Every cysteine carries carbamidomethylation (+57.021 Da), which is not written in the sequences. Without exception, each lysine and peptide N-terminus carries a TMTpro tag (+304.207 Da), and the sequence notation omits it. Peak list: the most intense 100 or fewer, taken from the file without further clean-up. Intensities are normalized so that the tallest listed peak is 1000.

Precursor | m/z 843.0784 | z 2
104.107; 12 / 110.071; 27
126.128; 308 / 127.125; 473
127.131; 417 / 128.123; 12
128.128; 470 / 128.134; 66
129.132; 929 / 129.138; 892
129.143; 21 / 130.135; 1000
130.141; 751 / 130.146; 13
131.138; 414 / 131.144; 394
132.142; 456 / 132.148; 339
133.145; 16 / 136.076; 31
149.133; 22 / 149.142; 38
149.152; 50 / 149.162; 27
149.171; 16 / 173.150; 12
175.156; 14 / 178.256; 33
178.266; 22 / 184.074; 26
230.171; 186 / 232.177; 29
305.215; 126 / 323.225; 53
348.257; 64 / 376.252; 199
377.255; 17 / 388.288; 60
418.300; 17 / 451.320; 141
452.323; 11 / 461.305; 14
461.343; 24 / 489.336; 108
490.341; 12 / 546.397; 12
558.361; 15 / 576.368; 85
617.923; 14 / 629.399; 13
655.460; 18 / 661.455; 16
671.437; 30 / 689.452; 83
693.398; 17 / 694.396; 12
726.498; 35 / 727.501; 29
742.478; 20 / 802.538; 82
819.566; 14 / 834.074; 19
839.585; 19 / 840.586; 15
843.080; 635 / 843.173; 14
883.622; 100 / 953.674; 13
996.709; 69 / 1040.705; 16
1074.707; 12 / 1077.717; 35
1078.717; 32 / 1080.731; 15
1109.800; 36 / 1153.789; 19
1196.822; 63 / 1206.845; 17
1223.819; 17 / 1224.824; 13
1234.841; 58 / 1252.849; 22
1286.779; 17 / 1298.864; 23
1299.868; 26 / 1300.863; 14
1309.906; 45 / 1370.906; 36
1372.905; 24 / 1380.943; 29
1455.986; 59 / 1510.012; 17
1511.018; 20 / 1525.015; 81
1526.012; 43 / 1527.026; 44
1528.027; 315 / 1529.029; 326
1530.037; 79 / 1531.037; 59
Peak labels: 451.32: y1 +K, 883.62: y2 +K, 996.71: y3 +L, 1109.80: y4 +L, 1196.82: y5 +S, 1309.91: y6 +L, 655.46: y6^2, 376.25: b1 +A, 489.34: b2 +L, 576.37: b3 +S, 689.45: b4 +L, 802.54: b5 +L, 1234.84: b6 +K, 617.92: b6^2, 558.36: b3-H2O, 671.44: b4-H2O, 348.26: a1, 461.34: a2, 661.46: a4, 1206.85: a6, 834.07: precursor-H2O^2, 843.08: precursor^2, 305.22: intact tag, 126.13: reporter ion, 127.13: reporter ion, 127.13: reporter ion, 128.12: reporter ion, 128.13: reporter ion, 128.13: reporter ion, 129.13: reporter ion, 129.14: reporter ion, 129.14: reporter ion, 130.14: reporter ion, 130.14: reporter ion, 130.15: reporter ion, 131.14: reporter ion, 131.14: reporter ion, 132.14: reporter ion, 132.15: reporter ion, 133.15: reporter ion, 377.26: b1 isotope, 452.32: y1 isotope, 490.34: b2 isotope
ID: ALSLLKK
Confidence in the match: 99%
Modifications: only the fixed ones | Elemental formula: C60[13C]21H144N12[15N]6O18 | Precursor mass error: -0.6 ppm | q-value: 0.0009 | Measured neutral mass: 1684.142 Da | Residues the ladder does not order: none

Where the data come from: The sample comes from Mus musculus. Sample details: material: heart. Protein cleavage by trypsin. The instrument was Orbitrap Fusion Lumos, and the fragmentation method was HCD.